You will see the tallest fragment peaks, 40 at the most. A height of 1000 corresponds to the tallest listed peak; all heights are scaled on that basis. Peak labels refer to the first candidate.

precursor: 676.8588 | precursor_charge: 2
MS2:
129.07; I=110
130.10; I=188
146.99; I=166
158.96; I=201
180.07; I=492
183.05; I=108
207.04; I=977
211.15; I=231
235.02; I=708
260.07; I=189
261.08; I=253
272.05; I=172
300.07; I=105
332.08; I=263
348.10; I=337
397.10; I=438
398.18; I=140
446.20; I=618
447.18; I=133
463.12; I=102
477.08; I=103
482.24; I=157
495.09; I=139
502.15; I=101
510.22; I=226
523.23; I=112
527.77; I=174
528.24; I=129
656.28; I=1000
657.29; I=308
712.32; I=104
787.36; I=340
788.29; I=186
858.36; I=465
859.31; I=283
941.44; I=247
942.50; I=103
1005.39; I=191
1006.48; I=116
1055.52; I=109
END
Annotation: 656.28 [y5], 207.04 [a2], 235.02 [b2], 446.20 [y3], 858.36 [y7], 787.36 [y6], 348.10 [b3], 657.29 [y5 13C], 859.31 [y7 13C], 158.96 [imm(W)], 1005.39 [y8], 260.07 [y2], 788.29 [y6 13C], 146.99 [y1], 495.09 [b4], 447.18 [y3 13C], 1006.48 [y8 13C], 129.07 [y1-H2O], 477.08 [b4-H2O]
Rank 1: SFLM[Oxidation]AMPIWLK - 99%
PTMs: oxidation on M4 | Theoretical neutral mass: 1351.7032 Da | Intensity explained: 62% | Cleavages seen: 8 of 10 | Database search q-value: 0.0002 | Species: Trichodesmium erythraeum | Observed mass: 1351.703 Da

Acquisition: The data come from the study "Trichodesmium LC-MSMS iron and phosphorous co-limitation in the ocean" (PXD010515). Sample source (organism): Trichodesmium erythraeum IMS101. Sample conditions: strain: IMS101. The proteins were cleaved with trypsin. Mass spectrometer: Orbitrap Fusion. Fragment masses are of low resolution, good to about 0.5 m/z.